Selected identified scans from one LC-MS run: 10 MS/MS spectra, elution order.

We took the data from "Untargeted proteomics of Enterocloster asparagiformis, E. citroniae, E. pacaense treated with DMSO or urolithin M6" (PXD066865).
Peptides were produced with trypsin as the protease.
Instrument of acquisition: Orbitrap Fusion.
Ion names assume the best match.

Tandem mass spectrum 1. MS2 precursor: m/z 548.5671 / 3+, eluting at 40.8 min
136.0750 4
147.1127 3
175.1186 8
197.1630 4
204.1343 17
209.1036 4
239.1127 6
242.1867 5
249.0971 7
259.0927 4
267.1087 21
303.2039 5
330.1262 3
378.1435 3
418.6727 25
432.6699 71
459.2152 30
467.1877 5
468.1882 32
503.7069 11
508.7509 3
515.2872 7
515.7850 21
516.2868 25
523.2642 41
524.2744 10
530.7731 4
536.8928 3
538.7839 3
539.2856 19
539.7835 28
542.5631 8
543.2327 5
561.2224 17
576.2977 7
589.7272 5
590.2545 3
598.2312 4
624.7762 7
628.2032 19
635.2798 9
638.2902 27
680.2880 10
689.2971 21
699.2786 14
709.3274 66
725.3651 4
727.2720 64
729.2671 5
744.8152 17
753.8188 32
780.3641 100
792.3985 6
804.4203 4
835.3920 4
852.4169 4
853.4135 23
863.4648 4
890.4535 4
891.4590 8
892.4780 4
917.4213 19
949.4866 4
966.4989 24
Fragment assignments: y1 +R (175.1186) | y4 +GYQ (523.2642) | y5 +D (638.2902) | y6 +A (709.3274) | y7 +A (780.3641) | y8 +H (917.4213) | y8++ (459.2152) | y9++ +V (508.7509) | y11++ +AC[+58.0055] (624.7762) | y12++ +E (689.2971) | y13++ +E (753.8188) | b2 +HE (267.1087) | b4 +EA (467.1877) | b5 +C[+58.0055] (628.2032) | b6 +V (727.2720) | b7++ +H (432.6699) | b8++ +A (468.1882) | b9++ +A (503.7069) | b10++ +D (561.2224) | b11++ +G (589.7272) | y12-H2O++ (680.2880) | y13-H2O++ (744.8152) | b2-H2O (249.0971) | b3-H2O (378.1435) | a2 (239.1127) | a6 (699.2786) | parent-H2O+++ (542.5631) | int. HA (209.1036) | int. EE (259.0927) | Imm-Y (136.0750)
Ranking:
1) HEEAC[+58.0055]VHAADGYQR: good, 90%

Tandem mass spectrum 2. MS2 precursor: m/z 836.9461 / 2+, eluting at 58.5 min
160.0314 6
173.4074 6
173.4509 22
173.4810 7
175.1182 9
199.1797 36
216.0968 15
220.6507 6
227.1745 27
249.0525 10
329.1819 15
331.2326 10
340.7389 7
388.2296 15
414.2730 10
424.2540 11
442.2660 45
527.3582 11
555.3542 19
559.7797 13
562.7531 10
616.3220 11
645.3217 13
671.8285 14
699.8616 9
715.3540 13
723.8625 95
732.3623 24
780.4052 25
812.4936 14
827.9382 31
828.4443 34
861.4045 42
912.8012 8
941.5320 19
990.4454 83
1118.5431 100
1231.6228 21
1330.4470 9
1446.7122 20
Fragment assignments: y1 +R (175.1182) | y4 +AAA (388.2296) | y6 +QE (645.3217) | y7 +S (732.3623) | y8 +E (861.4045) | y9 +E (990.4454) | y10 +K (1118.5431) | y10++ (559.7797) | y11 +I (1231.6228) | y11++ (616.3220) | y13 +SQ (1446.7122) | y13++ (723.8625) | y14++ +I (780.4052) | b2 +II (227.1745) | b4 +SQ (442.2660) | b5 +I (555.3542) | b7 +KE (812.4936) | b8 +E (941.5320) | y12-NH3++ (671.8285) | y13-NH3++ (715.3540) | b4-H2O (424.2540) | a2 (199.1797) | a4 (414.2730) | a5 (527.3582) | parent-H2O++ (827.9382) | parent-NH3++ (828.4443) | int. SQ (216.0968) | int. ISQ (329.1819)
Ranking:
1) IISQIKEESQEAAAR: firm, 99%
Calculated monoisotopic mass: 1671.8792 Da; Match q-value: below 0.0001; Protein: V/A-type H+-transporting ATPase subunit E (ABID13_002463, A0A3E2VC59)

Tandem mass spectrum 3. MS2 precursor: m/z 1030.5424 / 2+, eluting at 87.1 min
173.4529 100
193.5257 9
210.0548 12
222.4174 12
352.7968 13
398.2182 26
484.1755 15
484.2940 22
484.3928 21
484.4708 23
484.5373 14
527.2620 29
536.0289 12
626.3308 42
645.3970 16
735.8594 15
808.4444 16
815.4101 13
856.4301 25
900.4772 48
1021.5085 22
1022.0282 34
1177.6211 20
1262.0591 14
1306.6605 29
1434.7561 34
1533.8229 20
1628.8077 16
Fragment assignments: y7 (645.3970) | y12 (1177.6211) | y13 +E (1306.6605) | y14 +K (1434.7561) | y15 +V (1533.8229) | y17++ +HE (900.4772) | b3 +FIH (398.2182) | b4 +E (527.2620) | b5 +V (626.3308) | b15 (1628.8077) | b16-H2O++ (856.4301) | parent-NH3++ (1022.0282)
Ranking:
1) FIHEVKEGQFAEAAATIAK: good, 90%
Calculated monoisotopic mass: 2059.0738 Da; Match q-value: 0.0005; Protein: Glutamate synthase (NADPH), homotetrameric (gltA, C0CXS8)

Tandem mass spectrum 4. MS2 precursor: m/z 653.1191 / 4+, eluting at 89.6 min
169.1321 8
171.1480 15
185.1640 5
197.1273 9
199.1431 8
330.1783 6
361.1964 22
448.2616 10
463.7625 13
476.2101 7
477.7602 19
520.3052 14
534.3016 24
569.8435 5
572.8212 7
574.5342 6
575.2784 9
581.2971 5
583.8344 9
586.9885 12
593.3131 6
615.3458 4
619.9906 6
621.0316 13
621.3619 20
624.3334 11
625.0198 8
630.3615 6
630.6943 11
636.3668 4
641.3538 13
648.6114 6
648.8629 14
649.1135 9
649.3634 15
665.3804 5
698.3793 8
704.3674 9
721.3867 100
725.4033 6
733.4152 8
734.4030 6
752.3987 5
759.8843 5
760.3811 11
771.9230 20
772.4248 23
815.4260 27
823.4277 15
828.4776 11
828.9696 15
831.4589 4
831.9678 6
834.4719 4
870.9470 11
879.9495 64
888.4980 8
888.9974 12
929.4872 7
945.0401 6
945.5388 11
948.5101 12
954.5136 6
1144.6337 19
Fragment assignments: y5 (624.3334) | y6 +P (721.3867) | y6++ (361.1964) | y7 +I (834.4719) | y8 +N (948.5101) | y10 +PV (1144.6337) | y10++ (572.8212) | y12++ +GK (665.3804) | y15++ +LVN (828.4776) | b6 (704.3674) | b8 +HI (954.5136) | b8++ (477.7602) | b9++ +L (534.3016) | b10++ +V (583.8344) | b13++ +NGK (733.4152) | b16++ +PVN (888.4980) | b17++ +I (945.0401) | b17+++ (630.3615) | a2 (197.1273) | parent-H2O++++ (648.6114) | parent-NH3++++ (648.8629) | int. PSYQ (476.2101) | int. PSYQV (575.2784) | b17+++ isotope (630.6943) | parent-NH3++++ isotope (649.1135) | parent-NH3++++ 2nd isotope (649.3634) | b16++ isotope (888.9974) | b17++ isotope (945.5388)
Ranking:
1) (pyro)-QIVDHKHILVNGKPVNIPSYQVK: good, 90%
Calculated monoisotopic mass: 2608.4489 Da; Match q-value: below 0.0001

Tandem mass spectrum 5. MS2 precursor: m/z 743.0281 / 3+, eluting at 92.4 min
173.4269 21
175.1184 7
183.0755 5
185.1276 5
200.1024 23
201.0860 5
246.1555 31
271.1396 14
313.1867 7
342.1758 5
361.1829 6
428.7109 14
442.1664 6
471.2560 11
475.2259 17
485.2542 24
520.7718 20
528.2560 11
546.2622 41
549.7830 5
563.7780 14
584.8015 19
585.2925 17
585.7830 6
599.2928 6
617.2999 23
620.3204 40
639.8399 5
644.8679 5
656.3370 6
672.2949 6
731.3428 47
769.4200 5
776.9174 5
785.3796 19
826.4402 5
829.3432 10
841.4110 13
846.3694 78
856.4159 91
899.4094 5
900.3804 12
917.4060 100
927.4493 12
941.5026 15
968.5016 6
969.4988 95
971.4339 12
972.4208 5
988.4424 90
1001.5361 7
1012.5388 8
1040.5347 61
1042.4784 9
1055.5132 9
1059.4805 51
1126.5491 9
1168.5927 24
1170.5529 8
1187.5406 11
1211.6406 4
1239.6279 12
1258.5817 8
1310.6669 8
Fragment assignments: y1 +R (175.1184) | y2 +A (246.1555) | y3 +D (361.1829) | y4 +N (475.2259) | y5 +A (546.2622) | y6 +A (617.2999) | y7 +N (731.3428) | y8 +D (846.3694) | y9 +A (917.4060) | y10 +A (988.4424) | y11 +A (1059.4805) | y12 +Q (1187.5406) | y13 +A (1258.5817) | b2 +AE (201.0860) | b6 (672.2949) | b7 +I (785.3796) | b8 +A (856.4159) | b8++ (428.7109) | b9 +I (969.4988) | b9++ (485.2542) | b10 +A (1040.5347) | b10++ (520.7718) | b11 +Q (1168.5927) | b11++ (584.8015) | b12 +A (1239.6279) | b12++ (620.3204) | b13 +A (1310.6669) | b17++ (841.4110) | y5-H2O (528.2560) | y6-H2O (599.2928) | y8-NH3 (829.3432) | y9-NH3 (900.3804) | b2-H2O (183.0755) | a9 (941.5026) | a10 (1012.5388) | a12 (1211.6406) | int. IA (185.1276) | int. AQ (200.1024) | int. AQA (271.1396) | int. IAQ (313.1867) | int. AQAA (342.1758)
Ranking:
1) AEAERDIAIAQAAADNAANDAR: firm, 99%
Calculated monoisotopic mass: 2226.0625 Da; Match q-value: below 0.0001

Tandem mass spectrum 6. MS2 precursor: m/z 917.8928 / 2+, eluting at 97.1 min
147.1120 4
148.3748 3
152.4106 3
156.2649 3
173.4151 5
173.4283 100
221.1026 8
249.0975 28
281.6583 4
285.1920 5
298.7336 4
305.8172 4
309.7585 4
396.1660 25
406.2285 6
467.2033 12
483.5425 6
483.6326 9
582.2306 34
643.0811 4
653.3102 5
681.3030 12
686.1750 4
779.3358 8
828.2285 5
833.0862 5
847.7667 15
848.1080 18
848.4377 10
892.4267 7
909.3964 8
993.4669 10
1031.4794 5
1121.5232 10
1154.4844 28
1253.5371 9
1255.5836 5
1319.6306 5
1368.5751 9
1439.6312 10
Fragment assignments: y1 +K (147.1120) | y4 +TAS (406.2285) | y7 +DEE (779.3358) | y8 +L (892.4267) | y9 +T (993.4669) | y10 +C[+58.0055] (1154.4844) | y11 +V (1253.5371) | y12 +D (1368.5751) | y13 +A (1439.6312) | b2 +[-17.0265]-QH (249.0975) | b3 +F (396.1660) | b4 +A (467.2033) | b5 +D (582.2306) | b6 +V (681.3030) | a2 (221.1026)
Ranking:
1) [-17.0265]-QHFADVC[+58.0055]TLDEETASK: good, 90%

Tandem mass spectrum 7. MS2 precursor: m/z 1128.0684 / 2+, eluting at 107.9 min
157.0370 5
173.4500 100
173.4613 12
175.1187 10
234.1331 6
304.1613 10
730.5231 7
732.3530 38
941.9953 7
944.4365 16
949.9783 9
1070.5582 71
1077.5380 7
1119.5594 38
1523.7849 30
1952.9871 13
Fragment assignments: y1 +R (175.1187) | y2 +E (304.1613) | y6 (732.3530) | y8 +PD (944.4365) | y16++ (949.9783) | y19++ +AGI (1070.5582) | b14 (1523.7849) | parent-NH3++ (1119.5594)
Ranking:
1) DAGIPVVFINREPDVAEEER: good, 90%
Calculated monoisotopic mass: 2254.1230 Da; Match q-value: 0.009; Protein: D-galactose/methyl-galactoside binding periplasmic protein MglB (ABID13_000051, A0A3E2VFC3)

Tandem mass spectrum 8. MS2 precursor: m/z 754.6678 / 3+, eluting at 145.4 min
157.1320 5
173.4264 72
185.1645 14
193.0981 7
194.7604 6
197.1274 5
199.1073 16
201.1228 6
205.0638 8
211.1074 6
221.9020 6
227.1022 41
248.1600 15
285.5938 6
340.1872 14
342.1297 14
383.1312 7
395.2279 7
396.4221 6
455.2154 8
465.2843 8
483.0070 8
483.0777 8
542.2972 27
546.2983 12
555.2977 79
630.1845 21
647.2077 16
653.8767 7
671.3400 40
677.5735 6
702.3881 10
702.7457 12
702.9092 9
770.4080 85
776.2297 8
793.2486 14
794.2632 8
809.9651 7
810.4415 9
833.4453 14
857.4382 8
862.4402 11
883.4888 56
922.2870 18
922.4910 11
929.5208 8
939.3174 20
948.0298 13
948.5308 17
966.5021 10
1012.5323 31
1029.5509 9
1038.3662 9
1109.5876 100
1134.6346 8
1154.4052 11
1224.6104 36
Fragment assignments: y2 +TK (248.1600) | y3 +F (395.2279) | y4 +F (542.2972) | y5 +E (671.3400) | y6 +V (770.4080) | y7 +I (883.4888) | y8 +E (1012.5323) | y9 +P (1109.5876) | y9++ (555.2977) | y10 +D (1224.6104) | b6 (647.2077) | b8 +YE (939.3174) | b6-NH3 (630.1845) | b7-NH3 (793.2486) | b8-NH3 (922.2870) | a2 (205.0638) | int. PE-CO (199.1073) | int. PE (227.1022) | int. PEI (340.1872) | int. DPE (342.1297) | int. DPEI (455.2154)
Ranking:
1) AC[+58.0055]QDNGYEVDPEIVEFFTK: good, 90%

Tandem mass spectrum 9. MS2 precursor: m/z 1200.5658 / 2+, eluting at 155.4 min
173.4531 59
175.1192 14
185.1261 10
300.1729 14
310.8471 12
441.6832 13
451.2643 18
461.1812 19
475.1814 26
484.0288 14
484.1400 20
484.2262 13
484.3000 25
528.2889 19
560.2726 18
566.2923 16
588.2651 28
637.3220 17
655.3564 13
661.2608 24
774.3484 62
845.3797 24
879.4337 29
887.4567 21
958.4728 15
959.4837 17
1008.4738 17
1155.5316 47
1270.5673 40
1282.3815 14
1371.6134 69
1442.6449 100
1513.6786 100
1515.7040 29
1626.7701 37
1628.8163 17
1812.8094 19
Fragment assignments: y1 +R (175.1192) | y3 +YI (451.2643) | y4 +D (566.2923) | y5 +A (637.3220) | y7 +NQ (879.4337) | y8 +E (1008.4738) | y9 +F (1155.5316) | y10 +D (1270.5673) | y11 +T (1371.6134) | y12 +A (1442.6449) | y13 +A (1513.6786) | y14 +L (1626.7701) | b2 +IA (185.1261) | b4 +EC[+58.0055] (475.1814) | b5 +I (588.2651) | b6 +W (774.3484) | b8 +LA (958.4728) | a5 (560.2726) | int. C[+58.0055]IW (461.1812) | b8 isotope (959.4837)
Ranking:
1) IAEC[+58.0055]IWLAATDFENQADYIR: good, 90%

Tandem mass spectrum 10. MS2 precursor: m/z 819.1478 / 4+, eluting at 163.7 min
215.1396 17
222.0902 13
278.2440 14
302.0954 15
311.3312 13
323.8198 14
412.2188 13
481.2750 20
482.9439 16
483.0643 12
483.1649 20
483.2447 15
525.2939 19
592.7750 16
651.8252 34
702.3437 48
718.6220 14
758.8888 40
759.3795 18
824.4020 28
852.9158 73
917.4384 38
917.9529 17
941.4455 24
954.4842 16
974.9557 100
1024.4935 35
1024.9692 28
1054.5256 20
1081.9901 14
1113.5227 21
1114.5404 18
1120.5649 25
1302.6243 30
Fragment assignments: y11 (1302.6243) | y11++ (651.8252) | y12++ +T (702.3437) | y13++ +I (758.8888) | y14++ +M (824.4020) | y15++ +G (852.9158) | y16++ +E (917.4384) | y17++ +D (974.9557) | y18++ +V (1024.4935) | y20+++ +DL (759.3795) | b5 (412.2188) | b6 +I (525.2939) | b11 (1113.5227) | int. IT (215.1396) | int. DEG (302.0954) | int. PAAIQ (481.2750)
Ranking:
1) TAPAAIQIAC[+58.0055]DLVDEGMITPEEAVC[+58.0055]RIEAK: good, 90%